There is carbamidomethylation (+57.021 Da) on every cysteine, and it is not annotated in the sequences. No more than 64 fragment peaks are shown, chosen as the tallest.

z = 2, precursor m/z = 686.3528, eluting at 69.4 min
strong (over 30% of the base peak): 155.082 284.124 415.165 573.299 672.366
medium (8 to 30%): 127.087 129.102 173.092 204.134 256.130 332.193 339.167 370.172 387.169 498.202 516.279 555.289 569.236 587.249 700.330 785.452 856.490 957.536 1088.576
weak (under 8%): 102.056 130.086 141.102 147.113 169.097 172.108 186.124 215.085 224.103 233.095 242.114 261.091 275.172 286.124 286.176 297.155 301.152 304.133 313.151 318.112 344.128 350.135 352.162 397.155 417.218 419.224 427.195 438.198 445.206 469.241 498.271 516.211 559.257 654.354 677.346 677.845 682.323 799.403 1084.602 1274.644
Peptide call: PGEMTALVGPSGAGK, 99%
Elemental formula: C58H98N16O20S
Theoretical neutral mass: 1370.6864 Da
Error: +3.4 ppm
Share of listed intensity explained: 92%
Bonds covered: 14 of 14
From protein: Bile salt export pump (ABCB11, O95342)
Location: 447-461
Species: Homo sapiens
Neutral mass: 1370.691 Da
Order taken from the database: none
Matched peaks: 147.113 y1+ | 204.134 y2+ | 275.172 y3+ | 332.193 y4+ | 419.224 y5+ | 516.279 y6+ | 573.299 y7+ | 672.366 y8+ | 785.452 y9+ | 856.490 y10+ | 957.536 y11+ | 1088.576 y12+ | 1274.644 y14+ | 155.082 b2+ | 284.124 b3+ | 415.165 b4+ | 516.211 b5+ | 587.249 b6+ | 700.330 b7+ | 799.403 b8+ | 129.102 y1-H2O+ | 130.086 y1-NH3+ | 186.124 y2-H2O+ | 498.271 y6-H2O+ | 555.289 y7-H2O+ | 654.354 y8-H2O+ | 397.155 b4-H2O+ | 498.202 b5-H2O+ | 569.236 b6-H2O+ | 682.323 b7-H2O+ | 127.087 a2+ | 256.130 a3+ | 387.169 a4+ | 559.257 a6+ | 677.346 parent-H2O++ | 173.092 internal TA | 215.085 internal MT-H2O | 224.103 internal GPS-H2O | 233.095 internal MT | 242.114 internal GPS | 261.091 internal EM | 286.124 internal MTA-H2O | 286.176 internal TAL | 304.133 internal MTA | 313.151 internal PSGA | 318.112 internal GEM | 370.172 internal PSGAG | 417.218 internal MTAL | 102.056 immonium E | 677.845 parent-H2O++ 13C

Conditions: Organism(s): Homo sapiens. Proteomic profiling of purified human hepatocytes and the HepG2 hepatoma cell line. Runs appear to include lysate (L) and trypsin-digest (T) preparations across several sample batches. Experimental condition: method: Q Exactive, LC-MS/MS. enzyme=trypsin. Tandem mass spectra were obtained by HCD.